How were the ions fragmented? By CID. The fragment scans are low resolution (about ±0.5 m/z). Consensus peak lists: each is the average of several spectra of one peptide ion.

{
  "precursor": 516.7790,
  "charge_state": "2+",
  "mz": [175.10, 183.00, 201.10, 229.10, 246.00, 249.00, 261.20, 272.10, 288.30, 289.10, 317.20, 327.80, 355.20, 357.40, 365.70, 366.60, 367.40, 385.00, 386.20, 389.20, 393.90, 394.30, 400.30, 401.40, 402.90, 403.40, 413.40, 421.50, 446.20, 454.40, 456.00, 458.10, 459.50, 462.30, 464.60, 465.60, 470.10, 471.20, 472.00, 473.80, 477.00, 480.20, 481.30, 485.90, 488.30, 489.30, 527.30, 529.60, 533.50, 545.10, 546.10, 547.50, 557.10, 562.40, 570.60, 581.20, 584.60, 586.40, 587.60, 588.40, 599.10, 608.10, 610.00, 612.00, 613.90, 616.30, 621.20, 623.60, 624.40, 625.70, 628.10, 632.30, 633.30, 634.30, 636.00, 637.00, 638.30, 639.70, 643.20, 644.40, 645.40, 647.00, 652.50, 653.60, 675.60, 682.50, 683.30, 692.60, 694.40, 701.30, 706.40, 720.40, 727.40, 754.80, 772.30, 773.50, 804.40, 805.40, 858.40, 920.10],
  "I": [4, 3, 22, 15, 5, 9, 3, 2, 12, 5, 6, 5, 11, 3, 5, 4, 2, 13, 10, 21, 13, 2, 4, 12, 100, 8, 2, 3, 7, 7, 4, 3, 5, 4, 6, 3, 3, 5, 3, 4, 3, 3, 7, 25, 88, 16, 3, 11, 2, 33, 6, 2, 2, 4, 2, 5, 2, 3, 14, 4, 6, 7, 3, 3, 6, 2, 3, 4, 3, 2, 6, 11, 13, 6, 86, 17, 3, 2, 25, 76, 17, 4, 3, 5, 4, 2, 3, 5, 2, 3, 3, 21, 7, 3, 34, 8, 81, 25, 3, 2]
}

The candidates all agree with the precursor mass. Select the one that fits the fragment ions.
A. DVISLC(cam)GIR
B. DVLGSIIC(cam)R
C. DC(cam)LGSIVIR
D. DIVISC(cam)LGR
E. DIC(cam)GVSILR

Selected: E, DIC(cam)GVSILR. The number of matched b and y ions is 5 for A, 6 for B, 9 for C, 7 for D and 15 for E.

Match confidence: 99%
Annotated peaks: 402.90 = y7²⁺, 488.30 = y4, 804.40 = y7, 644.40 = y6, 545.10 = b5, 805.40 = y7 M+1, 201.10 = a2, 389.20 = b3, 645.40 = y6 M+1, 489.30 = y4 M+1, 229.10 = b2, 587.60 = y5, 393.90 = y7-H2O²⁺, 288.30 = y2, 401.40 = y3, 632.30 = b6, 446.20 = b4, 727.40 = b7-H2O, 546.10 = b5 M+1, 588.40 = y5 M+1, 175.10 = y1, 527.30 = b5-H2O, 858.40 = b8